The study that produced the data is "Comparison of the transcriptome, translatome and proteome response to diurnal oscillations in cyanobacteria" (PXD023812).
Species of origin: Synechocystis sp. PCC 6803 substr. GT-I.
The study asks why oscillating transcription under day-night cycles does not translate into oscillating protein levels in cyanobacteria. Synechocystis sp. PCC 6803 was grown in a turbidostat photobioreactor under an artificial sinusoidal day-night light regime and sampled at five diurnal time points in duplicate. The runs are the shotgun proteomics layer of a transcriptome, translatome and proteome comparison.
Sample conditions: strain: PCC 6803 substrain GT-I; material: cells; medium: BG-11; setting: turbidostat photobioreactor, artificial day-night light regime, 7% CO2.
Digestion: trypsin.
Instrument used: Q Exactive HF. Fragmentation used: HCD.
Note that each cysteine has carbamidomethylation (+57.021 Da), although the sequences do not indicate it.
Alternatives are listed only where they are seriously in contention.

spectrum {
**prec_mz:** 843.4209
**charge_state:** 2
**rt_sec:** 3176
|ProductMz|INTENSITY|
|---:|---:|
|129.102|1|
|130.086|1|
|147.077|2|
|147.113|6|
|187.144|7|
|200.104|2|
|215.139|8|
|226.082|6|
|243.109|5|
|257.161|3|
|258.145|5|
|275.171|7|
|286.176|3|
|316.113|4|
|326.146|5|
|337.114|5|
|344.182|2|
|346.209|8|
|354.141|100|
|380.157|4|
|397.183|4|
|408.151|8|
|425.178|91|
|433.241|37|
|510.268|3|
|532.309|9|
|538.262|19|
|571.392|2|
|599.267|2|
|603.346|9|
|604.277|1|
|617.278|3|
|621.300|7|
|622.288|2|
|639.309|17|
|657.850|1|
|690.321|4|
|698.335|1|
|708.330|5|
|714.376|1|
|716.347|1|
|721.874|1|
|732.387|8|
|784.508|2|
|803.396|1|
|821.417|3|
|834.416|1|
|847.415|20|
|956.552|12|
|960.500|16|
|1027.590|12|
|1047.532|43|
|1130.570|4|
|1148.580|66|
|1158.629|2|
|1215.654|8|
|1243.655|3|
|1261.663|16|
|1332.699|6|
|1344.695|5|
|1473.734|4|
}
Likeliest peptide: [Gln->pyro-Glu]-QNQALTSLDEAVSAQK
How sure: 0.99
Next best: n/a
Modified residues: cyclisation to pyroglutamate on the N-terminus
Calculated mass: 1684.8268 Da
Mass error: +0.3 ppm
Matched intensity: 89%
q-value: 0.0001
Source protein: Sll1830 protein (sll1830, P73120)
Measured neutral mass: 1684.827 Da
Fragment matches: [(129.102, "y1-H2O"), (130.086, "y1-NH3"), (147.113, "y1"), (187.144, "internal LT-CO"), (200.104, "internal QA"), (215.139, "internal LT"), (226.082, "b2"), (243.109, "internal NQ"), (257.161, "y2-H2O"), (258.145, "y2-NH3"), (275.171, "y2"), (286.176, "internal ALT"), (316.113, "internal DEA"), (326.146, "a3"), (337.114, "b3-NH3"), (346.209, "y3"), (354.141, "b3"), (397.183, "a4"), (408.151, "b4-NH3"), (425.178, "b4"), (433.241, "y4"), (510.268, "a5"), (532.309, "y5"), (538.262, "b5"), (603.346, "y6"), (621.300, "b6-H2O"), (622.288, "b6-NH3"), (639.309, "b6"), (657.850, "y13-H2O++"), (708.330, "b7-H2O"), (714.376, "y7-H2O"), (721.874, "y14-H2O++"), (732.387, "y7"), (821.417, "b8-H2O"), (834.416, "prec-H2O++"), (847.415, "y8"), (960.500, "y9"), (1047.532, "y10"), (1130.570, "y11-H2O"), (1148.580, "y11"), (1243.655, "y12-H2O"), (1261.663, "y12"), (1332.699, "y13")]